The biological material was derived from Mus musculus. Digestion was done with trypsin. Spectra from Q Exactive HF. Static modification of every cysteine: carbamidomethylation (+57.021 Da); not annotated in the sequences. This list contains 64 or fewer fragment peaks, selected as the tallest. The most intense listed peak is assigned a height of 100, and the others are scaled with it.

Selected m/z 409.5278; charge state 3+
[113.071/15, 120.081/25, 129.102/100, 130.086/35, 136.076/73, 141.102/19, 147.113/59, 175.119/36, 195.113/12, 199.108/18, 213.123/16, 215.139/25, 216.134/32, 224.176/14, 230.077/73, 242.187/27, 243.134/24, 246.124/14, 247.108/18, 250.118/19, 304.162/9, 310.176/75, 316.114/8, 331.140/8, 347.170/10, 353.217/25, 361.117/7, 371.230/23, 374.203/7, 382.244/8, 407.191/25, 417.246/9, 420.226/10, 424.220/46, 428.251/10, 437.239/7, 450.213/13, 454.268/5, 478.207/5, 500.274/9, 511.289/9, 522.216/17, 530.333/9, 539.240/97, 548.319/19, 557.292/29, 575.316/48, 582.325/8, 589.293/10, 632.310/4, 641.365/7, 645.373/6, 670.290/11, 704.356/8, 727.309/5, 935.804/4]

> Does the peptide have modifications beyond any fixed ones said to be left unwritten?
None.

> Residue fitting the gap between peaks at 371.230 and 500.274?
The separation is 129.044, consistent with glutamate (E) at residue mass 129.043.

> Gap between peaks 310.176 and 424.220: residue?
A residue mass of 114.043, that of asparagine (N), matches the observed gap of 114.044.

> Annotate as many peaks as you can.
y1 +K 147.113, y2 +Y 310.176, y3 +N 424.220, y4 +D 539.240, y5 +M 670.290, y6 +G 727.309, b2 +KL 242.187, b3 +E 371.230, b4 +E 500.274, b5 +G 557.292, y1-H2O 129.102, y1-NH3 130.086, y3-NH3 407.191, y4-NH3 522.216, b2-H2O 224.176, b3-H2O 353.217, LE-CO internal 215.139, DN internal 230.077, LE internal 243.134, EEG internal 316.114, MDN internal 361.117, imm. Y 136.076

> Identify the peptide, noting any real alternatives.
KLEEGMDNYK, firm, 99%

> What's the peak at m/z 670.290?
The m/z 670.290 peak is y5, meaning the last 5 residues (MDNYK), charge 1+.

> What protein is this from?
Glutathione S-transferase omega-1 (Gsto1, O09131), residues 152 to 161.

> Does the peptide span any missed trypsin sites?
Yes: after K1 (1 in all).

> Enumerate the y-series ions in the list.
y1, y2, y3, y4, y5 and y6.